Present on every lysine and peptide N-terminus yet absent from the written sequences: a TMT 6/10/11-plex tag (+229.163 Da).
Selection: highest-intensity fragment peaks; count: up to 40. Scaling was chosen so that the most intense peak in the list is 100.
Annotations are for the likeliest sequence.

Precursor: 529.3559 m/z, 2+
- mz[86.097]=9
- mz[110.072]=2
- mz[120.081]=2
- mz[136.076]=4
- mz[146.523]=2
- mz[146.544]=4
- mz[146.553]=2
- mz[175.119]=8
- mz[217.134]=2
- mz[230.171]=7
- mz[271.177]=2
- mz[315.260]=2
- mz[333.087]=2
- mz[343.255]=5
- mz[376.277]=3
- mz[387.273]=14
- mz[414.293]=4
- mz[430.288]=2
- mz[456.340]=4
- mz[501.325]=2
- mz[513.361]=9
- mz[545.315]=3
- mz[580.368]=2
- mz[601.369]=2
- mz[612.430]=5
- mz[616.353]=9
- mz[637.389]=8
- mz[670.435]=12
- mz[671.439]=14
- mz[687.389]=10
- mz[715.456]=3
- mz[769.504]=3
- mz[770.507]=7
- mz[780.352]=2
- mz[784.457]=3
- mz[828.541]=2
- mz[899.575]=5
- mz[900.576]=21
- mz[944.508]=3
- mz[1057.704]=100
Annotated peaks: 175.12 = y(1); 387.27 = y(3); 601.37 = y(5); 343.26 = b(1); 456.34 = b(2); 670.44 = b(4); 769.50 = b(5); 271.18 = y(2)-NH3; 315.26 = a(1); 86.10 = imm(L/I); 230.17 = tag ion; 671.44 = b(4) 13C; 770.51 = b(5) 13C
Candidate sequences:
1. LIVDVIR picked at isotope +1 [more likely than not]

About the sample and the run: The sample analysed here came from Mus musculus. Recorded for this sample: strain: C57BL/6J background; material: liver; tmt channels: wild type and ob/ob mouse livers. The protease used was trypsin. Which instrument? Orbitrap Fusion Lumos. The software merged each recognised isotope cluster into one peak at charge 1.